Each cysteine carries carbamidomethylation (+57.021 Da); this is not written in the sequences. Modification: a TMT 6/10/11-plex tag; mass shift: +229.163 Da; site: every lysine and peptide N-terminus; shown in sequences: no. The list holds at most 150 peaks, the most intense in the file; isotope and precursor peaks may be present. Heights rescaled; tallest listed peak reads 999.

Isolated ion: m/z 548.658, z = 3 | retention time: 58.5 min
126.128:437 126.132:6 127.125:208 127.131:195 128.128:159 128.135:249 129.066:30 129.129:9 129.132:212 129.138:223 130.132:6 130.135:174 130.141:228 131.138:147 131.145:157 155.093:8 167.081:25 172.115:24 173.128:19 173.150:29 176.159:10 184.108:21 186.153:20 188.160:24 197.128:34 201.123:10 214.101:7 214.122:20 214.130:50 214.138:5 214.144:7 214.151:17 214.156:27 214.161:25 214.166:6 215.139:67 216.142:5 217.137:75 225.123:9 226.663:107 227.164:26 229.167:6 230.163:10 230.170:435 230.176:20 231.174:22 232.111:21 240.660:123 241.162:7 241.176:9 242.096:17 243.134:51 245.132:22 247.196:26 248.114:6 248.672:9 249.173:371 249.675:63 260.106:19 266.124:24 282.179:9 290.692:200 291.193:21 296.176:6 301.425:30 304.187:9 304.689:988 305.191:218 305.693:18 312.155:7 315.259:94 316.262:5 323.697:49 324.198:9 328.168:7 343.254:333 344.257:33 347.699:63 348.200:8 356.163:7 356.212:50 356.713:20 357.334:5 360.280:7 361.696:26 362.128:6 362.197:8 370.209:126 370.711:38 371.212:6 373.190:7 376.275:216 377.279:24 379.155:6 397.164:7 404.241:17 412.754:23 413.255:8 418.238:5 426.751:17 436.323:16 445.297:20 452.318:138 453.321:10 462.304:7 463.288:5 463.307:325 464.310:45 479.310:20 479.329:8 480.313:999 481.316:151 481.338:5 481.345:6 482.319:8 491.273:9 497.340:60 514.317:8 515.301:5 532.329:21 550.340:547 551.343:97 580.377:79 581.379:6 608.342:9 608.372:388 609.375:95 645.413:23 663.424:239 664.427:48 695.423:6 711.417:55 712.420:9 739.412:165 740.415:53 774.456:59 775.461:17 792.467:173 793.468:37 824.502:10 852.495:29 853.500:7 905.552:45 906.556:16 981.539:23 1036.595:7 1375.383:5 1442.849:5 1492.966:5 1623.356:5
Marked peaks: 480.313: b2 | 304.689: b3^2+ | 550.340: y3 | 126.128: tag reporter | 230.170: tag ion | 608.372: b3 | 343.254: b1 | 463.307: y2 | 128.135: tag reporter | 663.424: y4 | 130.141: tag reporter | 129.138: tag reporter | 305.191: b3^2+ 13C | 376.275: y1 | 129.132: tag reporter | 127.125: tag reporter | 127.131: tag reporter | 130.135: tag reporter | 792.467: y5 | 739.412: b4 | 128.128: tag reporter | 131.145: tag reporter | 481.316: b2 13C | 131.138: tag reporter | 452.318: a2 | 370.209: b4^2+ | 240.660: b2^2+ | 551.343: y3 13C | 609.375: b3 13C | 315.259: a1 | 580.377: a3 | 217.137: internal-MI-28 | 215.139: internal-IE-28 | 774.456: y5-18 | 711.417: a4 | 740.415: b4 13C | 243.134: internal-IE | 664.427: y4 13C | 905.552: y6 | 464.310: y2 13C | 370.711: b4^2+ 13C | 793.468: y5 13C | 344.257: b1 13C | 852.495: b5 | 361.696: b4-17^2+ | 377.279: y1 13C | 266.124: internal-HQ | 645.413: y4-18 | 981.539: b6 | 231.174: tag ion 13C | 245.132: internal-MI | 232.111: internal-QM-28 | 532.329: y3-18 | 445.297: y2-18 | 173.128: internal-LS-28 | 260.106: internal-QM | 305.693: b3^2+ 13C2 | 775.461: y5-18 13C | 426.751: b5^2+ | 906.556: y6 13C | 824.502: a5 | 453.321: a2 13C | 201.123: internal-LS | 712.420: a4 13C | 491.273: b6^2+ | 129.129: tag reporter | 225.123: internal-IE-18 | 482.319: b2 13C2 | 362.197: b4-17^2+ 13C | 397.164: internal-HQM | 373.190: internal-QMI | 241.162: b2^2+ 13C | 1036.595: y7 | 853.500: b5 13C | 462.304: b2-18 | 130.132: tag reporter | 371.212: b4^2+ 13C2 | 581.379: a3 13C | 126.132: tag reporter | 296.176: b3-17^2+ | 316.262: a1 13C | 216.142: internal-IE-28 13C | 418.238: b5-17^2+
Matches:
1) LHQMIELSSK 0.99
Mods: only the fixed ones
Theoretical neutral mass: 1642.9482 Da
Matched intensity: 84%
From protein: Heat shock 70 kDa protein 12A (Hspa12a, Q8K0U4)
Residues: 251-260
Species: Mus musculus
Precursor neutral mass: 1642.952 Da

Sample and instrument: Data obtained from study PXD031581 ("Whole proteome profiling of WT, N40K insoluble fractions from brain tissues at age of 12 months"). The sample derives from Mus musculus. Sample conditions: run type: fraction series; material: hippocampus; time: 12 months of age; extract: RIPA-insoluble fraction (8 M urea, 2% SDS); tmt mix: wild type and N40K transgenic; fraction: 29. The protease used was trypsin. Data were collected with HCD fragmentation on Q Exactive HF.